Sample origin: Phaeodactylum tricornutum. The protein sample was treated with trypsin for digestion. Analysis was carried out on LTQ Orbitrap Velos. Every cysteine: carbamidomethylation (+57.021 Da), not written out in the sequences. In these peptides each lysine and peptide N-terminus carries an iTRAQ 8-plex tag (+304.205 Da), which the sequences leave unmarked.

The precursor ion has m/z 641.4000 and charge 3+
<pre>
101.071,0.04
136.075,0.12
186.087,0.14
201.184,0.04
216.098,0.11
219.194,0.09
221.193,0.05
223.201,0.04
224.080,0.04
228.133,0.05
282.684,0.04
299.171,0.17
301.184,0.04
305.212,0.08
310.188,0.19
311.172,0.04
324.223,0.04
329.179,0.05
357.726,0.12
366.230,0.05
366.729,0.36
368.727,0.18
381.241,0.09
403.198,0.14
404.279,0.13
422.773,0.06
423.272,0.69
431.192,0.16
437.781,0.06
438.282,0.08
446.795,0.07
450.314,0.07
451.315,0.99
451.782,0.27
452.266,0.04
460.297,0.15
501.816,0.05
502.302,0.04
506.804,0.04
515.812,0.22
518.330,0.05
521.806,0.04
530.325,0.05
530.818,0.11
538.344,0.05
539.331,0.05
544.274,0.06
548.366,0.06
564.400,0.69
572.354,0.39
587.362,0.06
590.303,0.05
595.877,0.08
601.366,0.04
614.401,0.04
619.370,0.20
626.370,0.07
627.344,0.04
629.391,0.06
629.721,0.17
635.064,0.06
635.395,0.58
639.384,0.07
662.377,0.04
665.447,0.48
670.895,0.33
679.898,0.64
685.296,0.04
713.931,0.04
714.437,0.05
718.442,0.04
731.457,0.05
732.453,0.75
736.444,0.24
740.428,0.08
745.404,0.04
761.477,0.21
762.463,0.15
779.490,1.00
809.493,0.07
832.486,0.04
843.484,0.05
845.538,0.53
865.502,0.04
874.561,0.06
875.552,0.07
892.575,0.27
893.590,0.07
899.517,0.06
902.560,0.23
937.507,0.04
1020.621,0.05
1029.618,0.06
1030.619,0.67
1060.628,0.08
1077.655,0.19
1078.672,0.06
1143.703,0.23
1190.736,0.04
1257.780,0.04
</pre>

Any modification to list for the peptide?
None.

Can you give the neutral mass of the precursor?
Result 1921.178 Da; calc: (m/z − 1.00728) × 3.

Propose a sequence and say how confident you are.
  VNTLLGQLNTLK: 0.99

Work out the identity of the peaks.
ion	m/z
y4	779.490
y1	451.315
b4	732.453
y2	564.400
b7	1030.619
parent-H2O^3+	635.395
b5	845.538
y3	665.447
y5	892.575
b6	902.560
b8	1143.703
y4-H2O	761.477
b3	619.370
y7	1077.655
int(LGQ)	299.171
y4-NH3	762.463
int(GQ)	186.087
b1	404.279
int(NT)	216.098
y7-NH3^2+	530.818
y4-H2O^2+	381.241
y7-NH3	1060.628
y5-NH3^2+	438.282
tag ion	305.212
y8^2+	595.877
y5-NH3	875.552
y5^2+	446.795
y8-NH3^2+	587.362
y5-H2O^2+	437.781
y5-H2O	874.561
int(NTL)	329.179
y7-H2O^2+	530.325
y6-H2O^2+	501.816
b4-H2O	714.437
int(LN)	228.133
y7^2+	539.331
y3-H2O^2+	324.223
y8	1190.736
b3-H2O	601.366
y6-NH3^2+	502.302
int(NTL-H2O)	311.172
Imm-Q	101.071

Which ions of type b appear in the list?
b1, b3, b4, b5, b6, b7 and b8.